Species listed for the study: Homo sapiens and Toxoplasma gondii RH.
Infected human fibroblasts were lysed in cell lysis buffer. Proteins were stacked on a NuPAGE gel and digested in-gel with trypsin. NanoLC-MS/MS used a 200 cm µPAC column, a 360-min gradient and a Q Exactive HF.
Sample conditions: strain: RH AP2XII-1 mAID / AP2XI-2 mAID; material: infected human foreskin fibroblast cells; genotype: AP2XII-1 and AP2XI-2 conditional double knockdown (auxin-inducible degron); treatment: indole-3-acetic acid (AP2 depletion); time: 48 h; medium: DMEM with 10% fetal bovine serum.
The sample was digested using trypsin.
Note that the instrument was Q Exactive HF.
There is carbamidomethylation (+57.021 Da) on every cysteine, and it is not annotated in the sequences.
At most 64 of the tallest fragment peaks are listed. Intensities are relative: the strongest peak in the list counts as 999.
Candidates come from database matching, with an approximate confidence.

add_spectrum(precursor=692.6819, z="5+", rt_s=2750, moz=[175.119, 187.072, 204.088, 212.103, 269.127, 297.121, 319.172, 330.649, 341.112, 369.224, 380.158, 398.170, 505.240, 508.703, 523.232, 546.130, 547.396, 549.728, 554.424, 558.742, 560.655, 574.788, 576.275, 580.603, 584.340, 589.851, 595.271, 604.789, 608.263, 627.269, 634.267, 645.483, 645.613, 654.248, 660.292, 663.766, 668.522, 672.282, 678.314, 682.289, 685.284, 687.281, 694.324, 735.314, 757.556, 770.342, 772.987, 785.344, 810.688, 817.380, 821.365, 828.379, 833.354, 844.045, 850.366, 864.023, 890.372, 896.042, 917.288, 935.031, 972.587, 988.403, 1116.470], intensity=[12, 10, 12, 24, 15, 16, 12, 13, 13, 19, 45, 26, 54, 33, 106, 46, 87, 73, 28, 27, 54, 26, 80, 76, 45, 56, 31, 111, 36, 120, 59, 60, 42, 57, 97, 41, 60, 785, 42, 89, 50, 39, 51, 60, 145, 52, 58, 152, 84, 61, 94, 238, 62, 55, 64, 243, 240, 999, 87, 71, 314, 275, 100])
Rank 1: EGAGTQDDPCIDRDECATNTHQCPAHSTCR (0.90)
PTMs: only the fixed ones
Formula: C132H207N47O55S4
Precursor mass error: +0.1 ppm
Protein match: Microneme protein MIC12 (BN1205_109190, B9QP44)
Location: 254-283
Precursor neutral mass: 3458.373 Da
Ion assignments:
mz,ion
175.119,y1
523.232,y4
660.292,y5
330.649,y5++
828.379,y7
988.403,y8
1116.470,y9
558.742,y9++
627.269,y10++
785.344,y13++
896.042,y22+++
187.072,b2
549.728,y9-H2O++
297.121,b4-H2O
398.170,b5-H2O